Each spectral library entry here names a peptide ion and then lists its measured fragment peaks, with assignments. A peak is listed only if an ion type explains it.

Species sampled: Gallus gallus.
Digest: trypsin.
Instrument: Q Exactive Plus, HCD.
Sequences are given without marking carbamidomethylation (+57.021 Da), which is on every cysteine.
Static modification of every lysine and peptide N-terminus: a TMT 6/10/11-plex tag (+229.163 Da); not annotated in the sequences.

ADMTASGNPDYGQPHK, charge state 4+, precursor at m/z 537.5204
(101.071, 8) imm Q;
(104.053, 10) imm M;
(110.071, 39) imm H;
(136.075, 13) imm Y;
(185.091, 8) internal-PD-CO;
(213.087, 26) internal-PD;
(230.170, 45) cleaved tag;
(235.118, 6) internal-PH;
(257.170, 16) y2^2+;
(259.104, 5) internal-SGN;
(279.098, 7) internal-DY;
(301.206, 7) b1;
(305.697, 41) y3^2+;
(361.214, 10) y4-NH3^2+;
(376.149, 7) internal-PDY;
(376.275, 58) y1;
(390.874, 21) y8^3+;
(398.236, 7) y5^2+;
(416.234, 58) b2;
(479.769, 20) y6^2+;
(513.335, 27) y2;
(547.274, 37) b3;
(561.230, 11) internal-PDYGQ;
(577.296, 8) y8-NH3^2+;
(585.808, 42) y8^2+;
(610.387, 100) y3;
(620.326, 11) a4;
(630.310, 34) b4-H2O;
(648.321, 42) b4;
(691.364, 7) a5;
(719.358, 24) b5;
(795.468, 14) y5;
(806.383, 9) b6;
(863.407, 13) b7
Confidence: secure

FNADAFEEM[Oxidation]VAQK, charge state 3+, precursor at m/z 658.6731
(102.055, 27) imm E;
(120.081, 85) imm F;
(219.115, 11) internal-M[Oxidation]V-CO;
(230.170, 32) cleaved tag;
(244.156, 3) y2-NH3^2+;
(247.111, 4) internal-M[Oxidation]V;
(249.124, 5) internal-FE-CO;
(252.670, 3) y2^2+;
(259.072, 6) internal-EM[Oxidation]-H2O;
(277.084, 11) internal-EM[Oxidation];
(277.118, 16) internal-FE;
(376.275, 57) y1;
(377.237, 6) b1;
(486.323, 6) y2-H2O;
(487.307, 16) y2-NH3;
(491.279, 8) b2;
(504.333, 57) y2;
(534.324, 3) a3;
(558.344, 7) y3-NH3;
(562.316, 6) b3;
(575.370, 91) y3;
(637.340, 4) p-CH4SO^3+;
(674.438, 29) y4;
(677.344, 66) b4;
(748.380, 100) b5;
(757.476, 8) y5-CH4SO;
(867.453, 10) a6;
(877.440, 3) b6-H2O;
(886.517, 5) y6-CH4SO;
(895.448, 51) b6;
(996.498, 6) a7;
(1024.491, 27) b7;
(1153.536, 18) b8
Confidence: secure

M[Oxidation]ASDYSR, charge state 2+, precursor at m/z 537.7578
(112.087, 4) imm R-NH3;
(136.076, 8) imm Y;
(158.092, 3) y1-NH3;
(175.119, 15) y1;
(230.170, 9) cleaved tag;
(245.125, 4) y2-NH3;
(262.151, 1) y2;
(425.213, 20) y3;
(505.758, 100) p-CH4SO^2+;
(586.303, 23) b4-CH4SO;
(627.269, 2) y5;
(650.298, 3) b4;
(698.307, 8) y6;
(749.365, 4) b5-CH4SO
Confidence: secure